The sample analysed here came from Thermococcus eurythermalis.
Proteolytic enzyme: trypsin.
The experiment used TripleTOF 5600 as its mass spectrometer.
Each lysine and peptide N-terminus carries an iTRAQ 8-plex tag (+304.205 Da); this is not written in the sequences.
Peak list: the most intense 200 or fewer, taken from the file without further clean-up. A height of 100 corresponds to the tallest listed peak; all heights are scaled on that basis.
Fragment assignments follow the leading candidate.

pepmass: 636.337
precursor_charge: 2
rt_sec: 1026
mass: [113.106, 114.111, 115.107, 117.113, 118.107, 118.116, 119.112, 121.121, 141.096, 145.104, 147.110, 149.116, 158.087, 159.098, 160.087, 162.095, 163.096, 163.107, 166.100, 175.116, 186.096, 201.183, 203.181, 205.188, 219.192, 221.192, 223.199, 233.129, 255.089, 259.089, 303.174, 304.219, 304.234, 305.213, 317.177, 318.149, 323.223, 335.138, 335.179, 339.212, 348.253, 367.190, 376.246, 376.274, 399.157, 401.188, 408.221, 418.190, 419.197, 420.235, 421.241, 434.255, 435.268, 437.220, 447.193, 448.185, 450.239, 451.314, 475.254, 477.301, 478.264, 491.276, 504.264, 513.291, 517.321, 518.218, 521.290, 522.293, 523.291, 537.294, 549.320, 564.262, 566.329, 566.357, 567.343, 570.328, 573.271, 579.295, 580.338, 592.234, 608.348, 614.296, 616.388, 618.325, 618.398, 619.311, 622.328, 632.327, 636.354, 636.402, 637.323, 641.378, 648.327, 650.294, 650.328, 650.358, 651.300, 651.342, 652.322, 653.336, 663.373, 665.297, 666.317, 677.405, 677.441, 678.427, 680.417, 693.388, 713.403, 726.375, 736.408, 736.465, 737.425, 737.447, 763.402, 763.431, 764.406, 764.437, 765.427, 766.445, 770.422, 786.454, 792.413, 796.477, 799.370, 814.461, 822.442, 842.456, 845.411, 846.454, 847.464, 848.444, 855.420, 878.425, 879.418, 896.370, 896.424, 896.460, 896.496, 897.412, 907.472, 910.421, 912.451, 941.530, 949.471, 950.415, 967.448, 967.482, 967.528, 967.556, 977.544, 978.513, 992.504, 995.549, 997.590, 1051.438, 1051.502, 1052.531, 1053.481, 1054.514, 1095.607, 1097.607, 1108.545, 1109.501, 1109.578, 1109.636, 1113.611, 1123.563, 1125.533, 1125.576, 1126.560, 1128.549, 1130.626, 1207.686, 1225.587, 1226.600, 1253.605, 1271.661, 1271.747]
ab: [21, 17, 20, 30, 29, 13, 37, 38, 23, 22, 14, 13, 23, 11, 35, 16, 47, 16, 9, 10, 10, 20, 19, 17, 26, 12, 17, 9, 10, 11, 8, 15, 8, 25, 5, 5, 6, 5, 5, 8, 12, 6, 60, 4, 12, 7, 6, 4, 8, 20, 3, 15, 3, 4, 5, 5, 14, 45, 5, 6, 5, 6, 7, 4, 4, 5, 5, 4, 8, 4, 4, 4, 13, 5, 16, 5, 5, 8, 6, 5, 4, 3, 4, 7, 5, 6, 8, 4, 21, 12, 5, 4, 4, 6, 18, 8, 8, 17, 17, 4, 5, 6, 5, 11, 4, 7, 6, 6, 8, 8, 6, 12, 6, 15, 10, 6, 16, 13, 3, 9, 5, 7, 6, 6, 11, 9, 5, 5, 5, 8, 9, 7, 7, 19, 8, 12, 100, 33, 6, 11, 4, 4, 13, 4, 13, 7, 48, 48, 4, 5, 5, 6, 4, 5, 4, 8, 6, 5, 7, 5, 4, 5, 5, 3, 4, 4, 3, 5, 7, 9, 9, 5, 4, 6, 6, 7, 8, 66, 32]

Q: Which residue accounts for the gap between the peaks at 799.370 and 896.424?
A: The gap amounts to 97.054; the matching residue is proline (P) at residue mass 97.053.

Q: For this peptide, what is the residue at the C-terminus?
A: Arginine, written R.

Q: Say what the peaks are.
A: 113.11: tag reporter, 114.11: tag reporter, 115.11: tag reporter, 117.11: tag reporter, 118.11: tag reporter, 118.12: tag reporter, 119.11: tag reporter, 121.12: tag reporter, 175.12: y1+, 303.17: y3+, 348.25: a1+, 376.25: b1+, 450.24: y4+, 579.30: y5+, 693.39: b4+, 799.37: y7+, 878.43: y8-H2O+, 896.42: y8+, 1271.66: precursor+

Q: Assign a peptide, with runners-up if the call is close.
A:
- APYGEFAGR (prob. 0.99)

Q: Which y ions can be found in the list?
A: y1, y3, y4, y5, y7 and y8.

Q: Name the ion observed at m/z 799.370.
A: The signal at m/z 799.370 corresponds to y7+, namely the last 7 residues (YGEFAGR), charge 1+.

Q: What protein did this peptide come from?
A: Small ribosomal subunit protein uS12 (rps12, A0A097QU92), residues 6 to 14.

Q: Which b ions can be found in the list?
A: b1 and b4.